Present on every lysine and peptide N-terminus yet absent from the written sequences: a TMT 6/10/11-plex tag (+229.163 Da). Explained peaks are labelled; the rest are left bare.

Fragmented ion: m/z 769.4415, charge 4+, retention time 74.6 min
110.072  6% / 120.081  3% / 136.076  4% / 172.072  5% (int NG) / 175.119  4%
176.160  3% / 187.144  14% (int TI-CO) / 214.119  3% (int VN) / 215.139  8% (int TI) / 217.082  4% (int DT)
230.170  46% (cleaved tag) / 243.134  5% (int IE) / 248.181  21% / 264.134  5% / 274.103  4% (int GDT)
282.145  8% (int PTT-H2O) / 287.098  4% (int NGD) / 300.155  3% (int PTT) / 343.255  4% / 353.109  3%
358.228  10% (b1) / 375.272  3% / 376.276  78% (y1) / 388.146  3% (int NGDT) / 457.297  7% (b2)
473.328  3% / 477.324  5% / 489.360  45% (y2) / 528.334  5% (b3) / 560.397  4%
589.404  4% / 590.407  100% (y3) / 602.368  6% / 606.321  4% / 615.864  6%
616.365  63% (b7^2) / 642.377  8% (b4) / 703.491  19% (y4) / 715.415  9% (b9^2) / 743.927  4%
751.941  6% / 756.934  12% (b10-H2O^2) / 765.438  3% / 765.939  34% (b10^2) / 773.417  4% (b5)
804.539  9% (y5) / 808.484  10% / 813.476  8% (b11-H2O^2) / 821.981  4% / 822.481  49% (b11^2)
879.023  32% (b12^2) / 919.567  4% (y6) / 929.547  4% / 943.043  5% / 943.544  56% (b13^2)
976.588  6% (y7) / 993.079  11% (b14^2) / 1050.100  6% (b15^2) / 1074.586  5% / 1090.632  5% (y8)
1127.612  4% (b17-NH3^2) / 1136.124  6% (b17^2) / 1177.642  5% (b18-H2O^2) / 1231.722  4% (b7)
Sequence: QVANMTKPTTIIEVNGDTITIK - 99%
Modified residues: only the fixed ones | Bond coverage: 19 of 21 | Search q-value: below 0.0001 | Organism: Equus caballus | Measured neutral mass: 3073.737 Da | Order taken from the database: T6-K7, P8-T9

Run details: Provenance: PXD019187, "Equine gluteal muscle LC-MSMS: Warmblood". The sample was obtained from Equus caballus. Conditions of this sample: strain: Warmblood; material: gluteus medius muscle; mixed groups: myofibrillar myopathy and control horses in one TMT10 set; extract: RIPA buffer protein extract, tryptic peptides. The proteins had been digested by trypsin. The experiment used Q Exactive HF as its mass spectrometer.